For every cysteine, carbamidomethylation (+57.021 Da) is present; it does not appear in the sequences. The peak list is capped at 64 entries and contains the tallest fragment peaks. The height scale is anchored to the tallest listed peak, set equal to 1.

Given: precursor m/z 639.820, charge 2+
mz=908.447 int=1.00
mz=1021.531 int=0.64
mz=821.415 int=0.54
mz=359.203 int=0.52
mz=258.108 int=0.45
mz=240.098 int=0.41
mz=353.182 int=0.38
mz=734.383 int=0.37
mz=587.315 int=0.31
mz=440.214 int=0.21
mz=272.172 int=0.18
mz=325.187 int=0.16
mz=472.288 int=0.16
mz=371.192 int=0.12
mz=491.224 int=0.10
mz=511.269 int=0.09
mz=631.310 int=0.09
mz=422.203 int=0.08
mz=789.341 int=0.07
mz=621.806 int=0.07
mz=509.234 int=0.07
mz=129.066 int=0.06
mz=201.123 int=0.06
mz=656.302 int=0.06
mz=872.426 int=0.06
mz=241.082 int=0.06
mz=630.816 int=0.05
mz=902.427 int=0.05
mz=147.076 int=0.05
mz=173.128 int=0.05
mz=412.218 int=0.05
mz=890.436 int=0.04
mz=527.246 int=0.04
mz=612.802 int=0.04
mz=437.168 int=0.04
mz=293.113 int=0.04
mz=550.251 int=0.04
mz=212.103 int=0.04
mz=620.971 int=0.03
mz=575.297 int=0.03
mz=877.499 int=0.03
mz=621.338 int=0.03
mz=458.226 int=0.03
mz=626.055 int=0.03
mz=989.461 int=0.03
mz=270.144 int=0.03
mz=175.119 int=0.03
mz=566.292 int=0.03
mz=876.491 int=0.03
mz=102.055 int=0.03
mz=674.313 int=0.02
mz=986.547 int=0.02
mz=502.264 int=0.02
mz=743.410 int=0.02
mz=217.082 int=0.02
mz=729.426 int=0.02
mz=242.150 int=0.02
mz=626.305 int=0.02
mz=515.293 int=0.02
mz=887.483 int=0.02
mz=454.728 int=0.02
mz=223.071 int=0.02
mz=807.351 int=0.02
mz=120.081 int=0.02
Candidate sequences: {"EQLSSFDISPR": "99%"}
Explained intensity: 83%
Observed mass: 1277.625 Da
Order not shown by the fragments: none
Explained peaks:
* 908.447 = y8
* 1021.531 = y9
* 821.415 = y7
* 359.203 = y3
* 258.108 = b2
* 240.098 = b2-H2O
* 353.182 = b3-H2O
* 734.383 = y6
* 587.315 = y5
* 440.214 = b4-H2O
* 272.172 = y2
* 472.288 = y4
* 371.192 = b3
* 511.269 = y9++
* 631.310 = precursor-NH3++
* 789.341 = b7-H2O
* 201.123 = internal LS
* 241.082 = b2-NH3
* 630.816 = precursor-H2O++
* 902.427 = b8-H2O
* 173.128 = internal LS-CO
* 890.436 = y8-H2O
* 527.246 = b5-H2O
* 437.168 = internal SSFD
* 575.297 = y10++
* 458.226 = b4
* 989.461 = b9-H2O
* 175.119 = y1
* 566.292 = y10-H2O++
* 102.055 = a1
* 674.313 = b6-H2O
* 502.264 = y9-H2O++
* 242.150 = internal QL
* 454.728 = y8++
* 807.351 = b7
* 120.081 = Imm-F

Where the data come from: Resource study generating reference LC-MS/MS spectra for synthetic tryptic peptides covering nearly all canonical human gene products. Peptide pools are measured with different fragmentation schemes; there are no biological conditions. Conditions of this sample: run type: standard. Fragmentation by HCD. The sample consists of synthetic peptides.